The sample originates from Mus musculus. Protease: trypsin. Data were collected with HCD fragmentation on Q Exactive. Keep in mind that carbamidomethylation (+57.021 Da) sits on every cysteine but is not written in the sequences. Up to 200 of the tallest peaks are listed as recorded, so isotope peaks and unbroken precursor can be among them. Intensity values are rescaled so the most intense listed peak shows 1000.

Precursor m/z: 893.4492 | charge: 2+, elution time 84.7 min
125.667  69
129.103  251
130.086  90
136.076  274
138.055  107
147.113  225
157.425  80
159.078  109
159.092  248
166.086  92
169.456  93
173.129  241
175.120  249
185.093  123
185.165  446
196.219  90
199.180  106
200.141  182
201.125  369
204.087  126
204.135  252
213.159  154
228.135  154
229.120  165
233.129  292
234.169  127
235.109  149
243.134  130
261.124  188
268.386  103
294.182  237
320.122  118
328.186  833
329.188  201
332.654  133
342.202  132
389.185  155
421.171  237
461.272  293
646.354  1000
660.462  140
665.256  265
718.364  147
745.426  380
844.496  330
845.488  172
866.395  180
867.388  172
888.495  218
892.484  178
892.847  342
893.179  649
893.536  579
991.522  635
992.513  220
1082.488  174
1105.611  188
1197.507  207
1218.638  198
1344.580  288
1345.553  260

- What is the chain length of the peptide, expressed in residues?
  A total of 17 residues.

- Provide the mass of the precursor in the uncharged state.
  From (m/z − 1.00728) × 2 we get 1784.884 Da.

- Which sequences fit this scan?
  TGFDFNIM[Oxidation]VVGQSGLGK
Confidence in the match: very high

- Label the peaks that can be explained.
  - y(1), 147.113
- y(2), 204.135
- y(5), 461.272
- y(7), 646.354
- y(8), 745.426
- y(9), 844.496
- y(10), 991.522
- y(12), 1218.638
- b(2), 159.078
- b(4), 421.171
- y(1)-H2O, 129.103
- y(1)-NH3, 130.086
- b(6)-NH3, 665.256
- internal GLG, 228.135
- internal GFD, 320.122

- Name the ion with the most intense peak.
  m/z: 646.354 | Ion: y(7) | Description: the last 7 residues (GQSGLGK), charge 1+

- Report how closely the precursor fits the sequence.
  Calc. m/z 893.4456, error +4.0 ppm.